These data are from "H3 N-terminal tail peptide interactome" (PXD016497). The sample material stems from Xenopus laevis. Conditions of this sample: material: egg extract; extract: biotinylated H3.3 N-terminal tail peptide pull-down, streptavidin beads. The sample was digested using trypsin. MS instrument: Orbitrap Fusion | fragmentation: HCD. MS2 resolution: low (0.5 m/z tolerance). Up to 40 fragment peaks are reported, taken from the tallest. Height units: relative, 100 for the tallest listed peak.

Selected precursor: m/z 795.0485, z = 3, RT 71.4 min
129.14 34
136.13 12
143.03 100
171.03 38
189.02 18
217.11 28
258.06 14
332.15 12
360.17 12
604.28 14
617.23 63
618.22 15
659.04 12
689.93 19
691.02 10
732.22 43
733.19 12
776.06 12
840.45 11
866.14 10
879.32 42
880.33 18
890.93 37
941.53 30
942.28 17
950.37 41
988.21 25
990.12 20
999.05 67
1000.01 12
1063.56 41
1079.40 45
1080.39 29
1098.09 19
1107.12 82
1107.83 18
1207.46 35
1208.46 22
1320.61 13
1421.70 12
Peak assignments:
| m/z | ion |
|---|---|
| 143.03 | a2 |
| 1107.12 | y20++ |
| 999.05 | y18++ |
| 617.23 | y6 |
| 1079.40 | y10 |
| 732.22 | y7 |
| 879.32 | y8 |
| 950.37 | y9 |
| 1063.56 | y19++ |
| 171.03 | b2 |
| 890.93 | y16++ |
| 1207.46 | y11 |
| 941.53 | y17++ |
| 1080.39 | y10 13C |
| 1208.46 | y11 13C |
| 990.12 | y18-H2O++ |
| 1098.09 | y20-H2O++ |
| 880.33 | y8 13C |
| 618.22 | y6 13C |
| 258.06 | b3 |
| 604.28 | y11++ |
| 1320.61 | y12 |
| 776.06 | y14++ or y21+++ |
| 733.19 | y7 13C |
| 1421.70 | y13 |
| 360.17 | y3 |
| 840.45 | y15++ |
Top hit: GLSEDTTEETLKEAFDGSINAR [99%]
Modified residues: none
Formula: C99H159N27O41
Calculated monoisotopic mass: 2382.1187 Da
Error: +2.1 ppm
Intensity explained: 80%
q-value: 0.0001